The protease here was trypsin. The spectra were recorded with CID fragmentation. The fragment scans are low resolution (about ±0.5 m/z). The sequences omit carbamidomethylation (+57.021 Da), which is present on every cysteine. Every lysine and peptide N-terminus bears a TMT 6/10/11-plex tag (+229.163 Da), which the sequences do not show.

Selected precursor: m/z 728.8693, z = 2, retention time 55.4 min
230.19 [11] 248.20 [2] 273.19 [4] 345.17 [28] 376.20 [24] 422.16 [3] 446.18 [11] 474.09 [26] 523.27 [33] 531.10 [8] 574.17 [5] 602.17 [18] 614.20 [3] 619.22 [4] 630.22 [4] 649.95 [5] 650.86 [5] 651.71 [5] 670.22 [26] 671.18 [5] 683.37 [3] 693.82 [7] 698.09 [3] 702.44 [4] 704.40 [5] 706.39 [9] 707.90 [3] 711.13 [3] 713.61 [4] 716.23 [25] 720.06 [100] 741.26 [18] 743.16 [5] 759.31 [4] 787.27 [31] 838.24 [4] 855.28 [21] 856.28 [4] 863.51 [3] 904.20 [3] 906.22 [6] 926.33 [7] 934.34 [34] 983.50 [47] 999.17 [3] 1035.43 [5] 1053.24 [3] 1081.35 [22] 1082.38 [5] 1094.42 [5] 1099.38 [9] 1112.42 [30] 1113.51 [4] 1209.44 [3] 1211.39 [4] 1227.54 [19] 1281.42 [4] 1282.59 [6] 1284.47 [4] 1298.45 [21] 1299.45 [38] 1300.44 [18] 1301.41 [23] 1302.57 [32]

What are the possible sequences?
1) DLTAIYESCR (confidence 0.99)

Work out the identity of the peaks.
720.06: precursor-H2O++
1112.42: y9
345.17: b1
1282.59: b9
1035.43: b7
630.22: b4
1113.51: y9 isotope
422.16: y3

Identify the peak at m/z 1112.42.
For m/z 1112.42, the assignment is y9: the last 9 residues (LTAIYESCR), charge 1+.

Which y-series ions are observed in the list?
y3 and y9.

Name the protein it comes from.
Mediator of RNA polymerase II transcription subunit 13 (Med13, Q5SWW4), residues 1390 to 1399.